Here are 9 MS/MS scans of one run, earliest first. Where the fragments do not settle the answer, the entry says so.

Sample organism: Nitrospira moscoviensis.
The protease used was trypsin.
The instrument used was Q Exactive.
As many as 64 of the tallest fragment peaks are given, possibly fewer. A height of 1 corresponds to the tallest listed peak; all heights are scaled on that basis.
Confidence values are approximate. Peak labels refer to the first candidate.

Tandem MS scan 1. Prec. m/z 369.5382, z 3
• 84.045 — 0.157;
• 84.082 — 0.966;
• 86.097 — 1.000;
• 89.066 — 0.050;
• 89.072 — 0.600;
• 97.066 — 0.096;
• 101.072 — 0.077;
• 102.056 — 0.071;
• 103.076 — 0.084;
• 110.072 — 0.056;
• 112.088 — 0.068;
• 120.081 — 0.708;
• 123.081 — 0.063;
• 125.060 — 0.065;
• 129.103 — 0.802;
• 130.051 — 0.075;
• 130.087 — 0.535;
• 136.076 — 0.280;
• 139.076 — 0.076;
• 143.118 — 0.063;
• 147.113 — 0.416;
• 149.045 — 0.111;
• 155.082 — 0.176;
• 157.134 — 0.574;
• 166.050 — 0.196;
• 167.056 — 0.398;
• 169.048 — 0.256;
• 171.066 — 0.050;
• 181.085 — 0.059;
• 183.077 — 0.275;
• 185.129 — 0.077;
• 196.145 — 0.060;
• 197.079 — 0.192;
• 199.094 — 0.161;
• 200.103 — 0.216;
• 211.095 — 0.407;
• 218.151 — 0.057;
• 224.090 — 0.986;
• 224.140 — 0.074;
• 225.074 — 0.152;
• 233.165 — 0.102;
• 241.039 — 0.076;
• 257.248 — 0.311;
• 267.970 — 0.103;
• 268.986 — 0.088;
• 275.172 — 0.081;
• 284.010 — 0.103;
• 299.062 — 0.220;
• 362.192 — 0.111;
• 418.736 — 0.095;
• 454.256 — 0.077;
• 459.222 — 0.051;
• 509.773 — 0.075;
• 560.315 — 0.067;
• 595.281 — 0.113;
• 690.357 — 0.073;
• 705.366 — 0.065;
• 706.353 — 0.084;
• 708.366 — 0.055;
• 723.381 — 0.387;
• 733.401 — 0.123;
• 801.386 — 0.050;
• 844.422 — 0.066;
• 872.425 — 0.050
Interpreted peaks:
86.097 → imm L/I
84.082 → imm K-NH3
129.103 → y1-H2O+
130.087 → y1-NH3+
147.113 → y1+
723.381 → y6+
136.076 → imm Y
183.077 → b2-NH3+
200.103 → b2+
84.045 → imm E-H2O
362.192 → y6++
418.736 → y7++
706.353 → y6-NH3+
275.172 → y3+
454.256 → y8++
101.072 → imm Q
509.773 → y9-NH3++
102.056 → imm E
112.088 → imm R-NH3
560.315 → y5+
705.366 → y6-H2O+
218.151 → y2+
872.425 → b8-NH3+
Best match: AQAIYREGAK, 99%

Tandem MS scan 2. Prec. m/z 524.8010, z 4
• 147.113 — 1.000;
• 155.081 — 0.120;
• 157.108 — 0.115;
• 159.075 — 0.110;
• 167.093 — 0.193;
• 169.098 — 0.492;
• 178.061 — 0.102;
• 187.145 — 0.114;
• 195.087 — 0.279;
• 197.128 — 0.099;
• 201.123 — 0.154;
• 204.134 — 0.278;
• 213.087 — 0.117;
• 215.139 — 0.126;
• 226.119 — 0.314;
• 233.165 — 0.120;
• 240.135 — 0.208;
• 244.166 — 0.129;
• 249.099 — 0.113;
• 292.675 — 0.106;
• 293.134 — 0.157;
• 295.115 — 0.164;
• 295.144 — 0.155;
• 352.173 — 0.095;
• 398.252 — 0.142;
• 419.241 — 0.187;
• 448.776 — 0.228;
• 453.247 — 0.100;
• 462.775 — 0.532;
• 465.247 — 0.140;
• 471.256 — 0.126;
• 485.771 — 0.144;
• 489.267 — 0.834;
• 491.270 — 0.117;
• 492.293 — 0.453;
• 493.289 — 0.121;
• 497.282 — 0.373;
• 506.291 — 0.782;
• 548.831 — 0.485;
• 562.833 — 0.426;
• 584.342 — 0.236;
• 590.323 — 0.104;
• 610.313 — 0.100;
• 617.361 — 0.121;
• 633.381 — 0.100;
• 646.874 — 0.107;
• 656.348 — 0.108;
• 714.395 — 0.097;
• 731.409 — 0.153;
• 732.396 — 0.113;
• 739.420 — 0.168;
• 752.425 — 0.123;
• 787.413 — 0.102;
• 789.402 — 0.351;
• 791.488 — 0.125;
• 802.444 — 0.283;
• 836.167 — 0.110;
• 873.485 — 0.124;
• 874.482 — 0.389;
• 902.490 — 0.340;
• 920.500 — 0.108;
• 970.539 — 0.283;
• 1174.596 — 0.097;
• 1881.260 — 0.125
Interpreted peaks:
147.113 → y1+
489.267 → y5+
506.291 → b10++
462.775 → b9++
169.098 → int PA
562.833 → b11++
874.482 → y9+ M+1
497.282 → b10-H2O++
970.539 → y10+
802.444 → y8+
240.135 → int PAA
739.420 → b15++
201.123 → int SL
731.409 → y7+
485.771 → y10++
398.252 → b8++
471.256 → y5-H2O+
873.485 → y9+
617.361 → y6+
493.289 → b15+++
157.108 → b2++
159.075 → int AS
646.874 → b13++
Best match: RRALLAGGESLPAANKPASSK isolated at M+2, 99%

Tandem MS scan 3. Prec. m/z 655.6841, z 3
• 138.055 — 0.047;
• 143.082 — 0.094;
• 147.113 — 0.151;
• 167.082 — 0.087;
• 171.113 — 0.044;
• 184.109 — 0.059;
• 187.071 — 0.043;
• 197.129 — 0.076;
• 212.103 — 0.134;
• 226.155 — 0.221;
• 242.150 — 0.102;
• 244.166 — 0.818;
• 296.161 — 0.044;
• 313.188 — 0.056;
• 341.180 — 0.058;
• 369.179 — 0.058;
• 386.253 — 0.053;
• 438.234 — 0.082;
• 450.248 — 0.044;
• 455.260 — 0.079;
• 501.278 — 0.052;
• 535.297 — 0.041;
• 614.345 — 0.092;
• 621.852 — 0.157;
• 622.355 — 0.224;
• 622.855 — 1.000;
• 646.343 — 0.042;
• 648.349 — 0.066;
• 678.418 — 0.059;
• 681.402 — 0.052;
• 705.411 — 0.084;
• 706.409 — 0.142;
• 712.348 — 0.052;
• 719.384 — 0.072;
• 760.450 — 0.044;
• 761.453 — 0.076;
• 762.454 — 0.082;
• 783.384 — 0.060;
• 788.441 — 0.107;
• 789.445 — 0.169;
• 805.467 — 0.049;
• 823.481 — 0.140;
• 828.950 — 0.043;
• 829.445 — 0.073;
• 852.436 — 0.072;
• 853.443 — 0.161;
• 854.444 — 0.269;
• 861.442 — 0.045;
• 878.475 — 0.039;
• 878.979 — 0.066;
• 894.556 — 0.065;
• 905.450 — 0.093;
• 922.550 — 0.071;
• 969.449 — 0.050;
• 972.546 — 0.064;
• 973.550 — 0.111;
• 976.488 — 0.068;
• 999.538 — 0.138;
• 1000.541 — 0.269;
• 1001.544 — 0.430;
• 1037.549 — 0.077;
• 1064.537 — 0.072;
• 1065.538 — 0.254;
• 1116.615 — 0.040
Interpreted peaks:
147.113 → y1+
823.481 → b9+
242.150 → b3+
143.082 → b2+
905.450 → y8-CH4SO+
719.384 → y6-CH4SO+
852.436 → y16-NH3++
922.550 → b10+
976.488 → y9-CH4SO+
648.349 → y5-CH4SO+
894.556 → a10+
783.384 → y6+
313.188 → b4+
386.253 → y3-CH4SO+
501.278 → y4-CH4SO+
712.348 → y5+
969.449 → y8+
805.467 → b9-H2O+
450.248 → y3+
Best match: AAVAVRAPSVAGEAFDRM(+15.99)K isolated at M+3, 90%

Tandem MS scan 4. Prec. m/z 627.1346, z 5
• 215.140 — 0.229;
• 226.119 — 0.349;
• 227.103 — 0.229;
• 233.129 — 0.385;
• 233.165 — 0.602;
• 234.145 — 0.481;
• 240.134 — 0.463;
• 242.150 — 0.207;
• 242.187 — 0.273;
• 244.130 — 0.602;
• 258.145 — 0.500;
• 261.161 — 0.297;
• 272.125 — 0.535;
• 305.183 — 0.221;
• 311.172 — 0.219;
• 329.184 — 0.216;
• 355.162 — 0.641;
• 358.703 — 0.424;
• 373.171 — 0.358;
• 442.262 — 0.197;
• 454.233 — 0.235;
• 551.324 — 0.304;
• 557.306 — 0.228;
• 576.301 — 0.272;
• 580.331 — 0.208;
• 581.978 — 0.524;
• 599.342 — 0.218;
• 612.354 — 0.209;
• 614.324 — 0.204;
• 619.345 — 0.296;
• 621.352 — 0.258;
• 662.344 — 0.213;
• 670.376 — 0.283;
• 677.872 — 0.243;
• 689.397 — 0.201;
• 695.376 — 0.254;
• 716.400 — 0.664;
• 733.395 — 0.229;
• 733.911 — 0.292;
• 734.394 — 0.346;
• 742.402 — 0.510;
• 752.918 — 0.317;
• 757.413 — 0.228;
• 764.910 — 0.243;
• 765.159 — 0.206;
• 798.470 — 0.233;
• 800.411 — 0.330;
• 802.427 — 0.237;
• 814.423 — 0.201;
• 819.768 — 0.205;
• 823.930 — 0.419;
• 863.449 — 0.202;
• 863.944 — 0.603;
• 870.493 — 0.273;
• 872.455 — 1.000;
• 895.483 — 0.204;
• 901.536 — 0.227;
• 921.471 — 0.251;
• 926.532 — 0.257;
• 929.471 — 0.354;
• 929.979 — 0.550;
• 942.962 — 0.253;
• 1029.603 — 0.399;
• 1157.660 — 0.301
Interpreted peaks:
716.400 → y6+
233.165 → a2+
358.703 → y6++
261.161 → b2+
619.345 → y5+
Best match: FILHM(+15.99)EEKPNFTVADEKAVAKPPEVKF isolated at M+1, 55%

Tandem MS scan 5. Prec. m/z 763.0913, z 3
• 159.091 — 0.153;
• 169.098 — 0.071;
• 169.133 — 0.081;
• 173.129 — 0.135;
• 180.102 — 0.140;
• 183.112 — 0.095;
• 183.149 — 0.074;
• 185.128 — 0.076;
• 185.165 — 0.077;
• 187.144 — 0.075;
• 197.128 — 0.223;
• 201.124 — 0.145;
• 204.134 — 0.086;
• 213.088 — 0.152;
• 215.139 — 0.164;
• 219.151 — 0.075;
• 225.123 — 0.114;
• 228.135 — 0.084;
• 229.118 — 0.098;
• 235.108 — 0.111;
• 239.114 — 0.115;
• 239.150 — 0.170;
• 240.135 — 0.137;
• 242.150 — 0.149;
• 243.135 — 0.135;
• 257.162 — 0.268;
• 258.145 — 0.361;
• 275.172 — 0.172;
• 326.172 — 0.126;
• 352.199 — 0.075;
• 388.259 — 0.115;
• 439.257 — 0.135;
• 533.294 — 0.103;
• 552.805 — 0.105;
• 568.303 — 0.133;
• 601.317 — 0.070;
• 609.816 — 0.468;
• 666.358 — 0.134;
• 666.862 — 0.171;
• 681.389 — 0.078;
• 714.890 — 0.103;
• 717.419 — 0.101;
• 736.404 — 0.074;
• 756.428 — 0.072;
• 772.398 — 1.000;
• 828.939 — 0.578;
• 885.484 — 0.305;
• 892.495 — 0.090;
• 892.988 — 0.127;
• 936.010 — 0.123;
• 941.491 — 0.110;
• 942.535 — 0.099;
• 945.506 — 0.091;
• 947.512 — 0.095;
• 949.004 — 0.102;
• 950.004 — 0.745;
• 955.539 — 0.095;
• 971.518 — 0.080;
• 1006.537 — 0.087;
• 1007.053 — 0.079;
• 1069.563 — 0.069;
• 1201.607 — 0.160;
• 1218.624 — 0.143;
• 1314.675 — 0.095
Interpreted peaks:
772.398 → b13++
950.004 → b16++
828.939 → b14++
609.816 → b10++
258.145 → y2-NH3+
885.484 → b15++
257.162 → y2-H2O+
275.172 → y2+
666.862 → b11++ M+1
215.139 → int IE-CO
1201.607 → b10-NH3+
213.088 → int PD
242.150 → int IQ
201.124 → int ID-CO
1218.624 → b10+
439.257 → int IDIP
243.135 → int IE
666.358 → b11++
568.303 → int PDLIE
326.172 → int DIP
388.259 → y3+
225.123 → int IE-H2O
235.108 → a2+
941.491 → b16-NH3++
714.890 → b12++
229.118 → int ID
1314.675 → b11-NH3+
955.539 → y8+
1006.537 → b17++
228.135 → int NI
756.428 → y13++
601.317 → b5-H2O+
Best match: DFSRIRTNIDIPDLIEIQK isolated at M+1, 99%

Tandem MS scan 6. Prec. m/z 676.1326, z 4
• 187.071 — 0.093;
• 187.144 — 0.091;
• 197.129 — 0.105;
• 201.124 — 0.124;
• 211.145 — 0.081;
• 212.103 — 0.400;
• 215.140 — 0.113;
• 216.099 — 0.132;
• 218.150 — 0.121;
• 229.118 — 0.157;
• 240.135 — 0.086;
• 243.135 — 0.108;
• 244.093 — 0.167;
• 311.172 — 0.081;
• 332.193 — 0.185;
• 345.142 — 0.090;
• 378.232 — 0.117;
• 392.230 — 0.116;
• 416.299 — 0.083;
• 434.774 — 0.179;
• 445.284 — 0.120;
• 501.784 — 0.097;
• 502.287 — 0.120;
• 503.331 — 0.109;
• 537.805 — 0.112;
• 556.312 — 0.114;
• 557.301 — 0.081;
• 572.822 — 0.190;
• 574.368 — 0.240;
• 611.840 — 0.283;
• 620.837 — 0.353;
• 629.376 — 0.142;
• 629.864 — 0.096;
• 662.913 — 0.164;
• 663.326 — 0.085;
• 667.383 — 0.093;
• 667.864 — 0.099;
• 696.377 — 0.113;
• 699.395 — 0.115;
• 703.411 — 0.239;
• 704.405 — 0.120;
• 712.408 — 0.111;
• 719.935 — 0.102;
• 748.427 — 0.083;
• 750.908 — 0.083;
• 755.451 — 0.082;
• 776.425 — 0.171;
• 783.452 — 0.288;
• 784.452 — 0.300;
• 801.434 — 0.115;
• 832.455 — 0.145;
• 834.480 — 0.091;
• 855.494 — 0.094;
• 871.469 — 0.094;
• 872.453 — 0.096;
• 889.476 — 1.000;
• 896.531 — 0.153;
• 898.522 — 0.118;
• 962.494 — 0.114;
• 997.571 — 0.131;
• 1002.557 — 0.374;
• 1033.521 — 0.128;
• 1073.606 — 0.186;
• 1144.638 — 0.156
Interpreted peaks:
784.452 → y15++
332.193 → y4+
776.425 → b6+
662.913 → y13++
1033.521 → b9+
201.124 → y2-NH3+
218.150 → y2+
445.284 → y5+
962.494 → b8+
719.935 → y14++
240.135 → b2-H2O+
663.326 → b5+
748.427 → a6+
Best match: KEIEYLEGAVENPVRPFVAILGGAK isolated at M+2, 90%

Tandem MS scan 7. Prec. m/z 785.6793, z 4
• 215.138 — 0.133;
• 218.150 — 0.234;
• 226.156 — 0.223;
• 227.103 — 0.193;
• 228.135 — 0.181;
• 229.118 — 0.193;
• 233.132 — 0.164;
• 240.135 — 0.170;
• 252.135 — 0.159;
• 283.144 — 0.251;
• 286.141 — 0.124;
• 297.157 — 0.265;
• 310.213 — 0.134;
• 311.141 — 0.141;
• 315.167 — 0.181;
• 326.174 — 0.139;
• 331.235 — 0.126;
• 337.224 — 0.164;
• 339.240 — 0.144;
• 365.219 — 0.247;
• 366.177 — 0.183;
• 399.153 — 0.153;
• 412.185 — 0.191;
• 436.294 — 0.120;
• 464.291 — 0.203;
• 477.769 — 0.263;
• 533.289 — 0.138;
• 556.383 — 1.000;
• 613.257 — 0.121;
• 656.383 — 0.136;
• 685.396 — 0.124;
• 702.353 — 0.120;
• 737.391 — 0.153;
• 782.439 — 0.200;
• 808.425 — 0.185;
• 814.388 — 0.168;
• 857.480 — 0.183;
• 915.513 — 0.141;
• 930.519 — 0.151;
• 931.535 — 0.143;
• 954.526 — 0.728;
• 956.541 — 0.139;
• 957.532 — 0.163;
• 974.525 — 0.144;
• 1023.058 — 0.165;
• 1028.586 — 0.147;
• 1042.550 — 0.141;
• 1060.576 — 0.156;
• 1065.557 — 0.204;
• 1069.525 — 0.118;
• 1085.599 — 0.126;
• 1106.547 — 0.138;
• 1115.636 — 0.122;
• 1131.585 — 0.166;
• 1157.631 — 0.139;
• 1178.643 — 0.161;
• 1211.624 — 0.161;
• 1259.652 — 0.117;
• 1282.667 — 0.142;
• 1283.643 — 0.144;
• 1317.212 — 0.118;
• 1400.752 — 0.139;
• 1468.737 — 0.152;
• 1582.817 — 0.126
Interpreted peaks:
556.383 → y5+
954.526 → y9+
297.157 → b4-H2O+
477.769 → y9++
218.150 → y2+
1065.557 → y10-NH3+
412.185 → int DQPA
857.480 → y8+
228.135 → b3+
315.167 → b4+
399.153 → int PADD
339.240 → int PKL
1282.667 → b26-H2O++
533.289 → y10-NH3++
331.235 → y3+
286.141 → int DIG
Best match: LGGSIDIGLVAGFRDIVGLSDQPADDPKLAK isolated at M+2, 60%

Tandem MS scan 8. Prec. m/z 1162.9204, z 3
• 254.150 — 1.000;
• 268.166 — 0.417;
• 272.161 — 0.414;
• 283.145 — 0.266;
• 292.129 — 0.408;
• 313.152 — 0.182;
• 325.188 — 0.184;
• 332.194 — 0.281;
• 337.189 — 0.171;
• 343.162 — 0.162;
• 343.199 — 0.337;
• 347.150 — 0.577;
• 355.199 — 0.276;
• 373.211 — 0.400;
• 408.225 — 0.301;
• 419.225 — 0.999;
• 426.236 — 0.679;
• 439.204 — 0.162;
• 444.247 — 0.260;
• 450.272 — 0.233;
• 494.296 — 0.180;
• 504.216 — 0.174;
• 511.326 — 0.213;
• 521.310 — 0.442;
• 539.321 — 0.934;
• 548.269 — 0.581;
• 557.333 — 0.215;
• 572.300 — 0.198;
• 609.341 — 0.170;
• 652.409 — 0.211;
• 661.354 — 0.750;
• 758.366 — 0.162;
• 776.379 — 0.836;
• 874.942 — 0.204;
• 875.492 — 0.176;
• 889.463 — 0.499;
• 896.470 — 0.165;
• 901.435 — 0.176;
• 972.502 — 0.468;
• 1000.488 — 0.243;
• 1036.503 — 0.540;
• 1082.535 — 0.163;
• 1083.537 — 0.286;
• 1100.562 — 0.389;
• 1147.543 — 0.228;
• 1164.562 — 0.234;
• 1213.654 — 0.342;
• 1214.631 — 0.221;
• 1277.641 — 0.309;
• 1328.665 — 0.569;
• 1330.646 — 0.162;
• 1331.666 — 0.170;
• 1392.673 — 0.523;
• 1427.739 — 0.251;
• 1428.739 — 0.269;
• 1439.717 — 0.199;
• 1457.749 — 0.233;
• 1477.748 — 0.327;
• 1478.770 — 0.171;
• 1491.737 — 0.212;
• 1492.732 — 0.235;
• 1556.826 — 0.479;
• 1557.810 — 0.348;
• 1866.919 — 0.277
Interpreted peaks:
254.150 → b3-H2O+
419.225 → y4+
539.321 → b6-H2O+
776.379 → y7+
661.354 → y6+
426.236 → b5-H2O+
548.269 → y5+
1328.665 → y12-CH4SO+
1036.503 → y9+
1392.673 → y12+
889.463 → y8+
1556.826 → b16+
972.502 → y9-CH4SO+
272.161 → b3+
292.129 → int YQ
1100.562 → b11+
343.199 → b4+
1277.641 → y11+
1083.537 → b11-H2O+ M+1
332.194 → y3+
1428.739 → y13-CH4SO+ M+1
444.247 → b5+
1427.739 → y13-CH4SO+
1492.732 → y13+ M+1
1164.562 → y10+
1457.749 → b15+
1147.543 → y10-NH3+
557.333 → b6+
1491.737 → y13+
652.409 → b7-H2O+
325.188 → b4-H2O+
504.216 → int DLQM(+15.99)
896.470 → b9-H2O+
1082.535 → b11-H2O+
758.366 → y7-H2O+
343.162 → int QVD
Best match: GTIATILDEADGTKAVFYQVDLQM(+15.99)IDLESNAK isolated at M+1, 95%

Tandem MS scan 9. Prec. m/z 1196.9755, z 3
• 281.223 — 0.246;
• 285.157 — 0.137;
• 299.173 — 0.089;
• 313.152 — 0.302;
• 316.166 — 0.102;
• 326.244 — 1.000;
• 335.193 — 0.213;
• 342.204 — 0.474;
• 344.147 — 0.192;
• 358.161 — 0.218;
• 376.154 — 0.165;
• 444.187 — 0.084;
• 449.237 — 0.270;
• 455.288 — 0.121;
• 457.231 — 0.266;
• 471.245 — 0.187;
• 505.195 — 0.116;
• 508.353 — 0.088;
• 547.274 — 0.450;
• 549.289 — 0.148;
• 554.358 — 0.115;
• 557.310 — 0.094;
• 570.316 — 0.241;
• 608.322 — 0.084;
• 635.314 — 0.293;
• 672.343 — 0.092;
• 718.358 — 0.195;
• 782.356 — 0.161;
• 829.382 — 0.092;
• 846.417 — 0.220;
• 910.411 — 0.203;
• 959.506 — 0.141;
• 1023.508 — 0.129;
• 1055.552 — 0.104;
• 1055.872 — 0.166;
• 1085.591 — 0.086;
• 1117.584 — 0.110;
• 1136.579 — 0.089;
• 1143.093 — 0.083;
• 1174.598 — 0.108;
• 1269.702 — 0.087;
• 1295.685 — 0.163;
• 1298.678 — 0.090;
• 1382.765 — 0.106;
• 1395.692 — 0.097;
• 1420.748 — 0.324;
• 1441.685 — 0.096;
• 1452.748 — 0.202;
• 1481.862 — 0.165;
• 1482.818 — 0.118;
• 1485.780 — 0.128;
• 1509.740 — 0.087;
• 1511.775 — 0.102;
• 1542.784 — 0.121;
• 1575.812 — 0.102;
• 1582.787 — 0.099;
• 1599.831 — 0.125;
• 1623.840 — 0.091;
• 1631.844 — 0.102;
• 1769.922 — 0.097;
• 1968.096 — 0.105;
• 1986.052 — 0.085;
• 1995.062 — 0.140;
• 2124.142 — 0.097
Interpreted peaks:
326.244 → b3+
342.204 → int LLD
1420.748 → y25-CH4SO++
635.314 → y5+
449.237 → y4+
846.417 → y7-CH4SO+
358.161 → int LDE
335.193 → y3+
910.411 → y7+
1452.748 → y25++
718.358 → y6-CH4SO+
471.245 → int LLDE
782.356 → y6+
1023.508 → y8+
455.288 → int LLLD
554.358 → b5+
1174.598 → y20++
316.166 → int PFA
1395.692 → y24-NH3++
557.310 → int PFAQI
1136.579 → y9+
Best match: VLLLDEPFAQIDALTRGVIQEELIQM(+15.99)WNTSK isolated at M+2, 90%